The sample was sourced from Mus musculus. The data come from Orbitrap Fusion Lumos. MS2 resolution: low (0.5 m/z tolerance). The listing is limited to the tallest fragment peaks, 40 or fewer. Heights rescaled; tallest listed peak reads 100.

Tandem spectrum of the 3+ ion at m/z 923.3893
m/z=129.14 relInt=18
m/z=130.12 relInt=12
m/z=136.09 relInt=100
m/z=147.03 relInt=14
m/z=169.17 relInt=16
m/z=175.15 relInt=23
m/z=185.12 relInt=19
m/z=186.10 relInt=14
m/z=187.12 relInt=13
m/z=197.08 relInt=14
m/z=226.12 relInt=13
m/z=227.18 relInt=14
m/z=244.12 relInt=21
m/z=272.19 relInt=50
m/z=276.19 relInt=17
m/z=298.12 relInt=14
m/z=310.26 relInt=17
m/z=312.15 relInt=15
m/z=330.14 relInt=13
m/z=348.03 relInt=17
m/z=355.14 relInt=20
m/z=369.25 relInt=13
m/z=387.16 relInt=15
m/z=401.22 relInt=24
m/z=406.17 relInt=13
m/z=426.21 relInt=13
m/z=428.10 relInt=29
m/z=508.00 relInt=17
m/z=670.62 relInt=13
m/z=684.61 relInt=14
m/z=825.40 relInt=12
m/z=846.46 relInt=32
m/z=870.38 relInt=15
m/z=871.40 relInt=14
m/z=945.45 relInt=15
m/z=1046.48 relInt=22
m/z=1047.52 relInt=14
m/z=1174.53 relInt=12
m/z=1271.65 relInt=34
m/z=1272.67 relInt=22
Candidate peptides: unassigned
Precursor neutral mass: 2767.146 Da